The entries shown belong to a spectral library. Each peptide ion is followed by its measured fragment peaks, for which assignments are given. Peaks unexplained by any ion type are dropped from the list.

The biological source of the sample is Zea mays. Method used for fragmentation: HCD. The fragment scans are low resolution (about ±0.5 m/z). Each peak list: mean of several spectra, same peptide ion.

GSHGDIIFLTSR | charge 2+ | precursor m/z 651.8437
175.2 24 y1
244.2 14 y2-H2O
264.2 14 b3-H2O
282.2 19 b3
363.3 11 y3
454.3 23 b5
476.4 10 y4
567.4 17 b6
580.0 64 y10 2+
623.5 40 y5
624.5 12 y5 iso1
642.8 10 prec-H2O 2+
736.5 44 y6
737.5 11 y6 iso1
849.6 37 y7
850.6 11 y7 iso1
964.6 30 y8
965.7 11 y8 iso1
1021.7 100 y9
1022.6 34 y9 iso1
Certainty: 0.99

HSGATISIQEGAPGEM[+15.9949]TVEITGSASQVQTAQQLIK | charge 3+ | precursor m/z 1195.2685
129.2 14 y1-H2O
147.2 13 y1
373.4 11 y3
549.3 13 b6-H2O
567.3 15 b6
629.5 11 y5
636.4 10 b7-H2O
700.5 12 y6
749.5 17 b8-H2O
767.5 19 b8
768.5 12 b8 iso1
801.7 24 y7
802.7 14 y7 iso1
895.7 14 b9
929.6 30 y8
930.7 11 y8 iso1
956.6 16 b19 2+
1024.6 16 b10
1028.7 24 y9
1029.7 17 y9 iso1
1081.7 12 b11
1082.6 9 b11 iso1
1134.6 13 b12-H2O
1152.6 100 b12
1153.6 62 b12 iso1
1156.8 11 y10
1216.9 12 y23 2+
1243.8 34 y11
1244.9 22 y11 iso1
1314.8 16 y12
1458.9 21 y14
1459.9 11 y14 iso1
1560.0 18 y15
1561.0 17 y15 iso1
Certainty: 0.99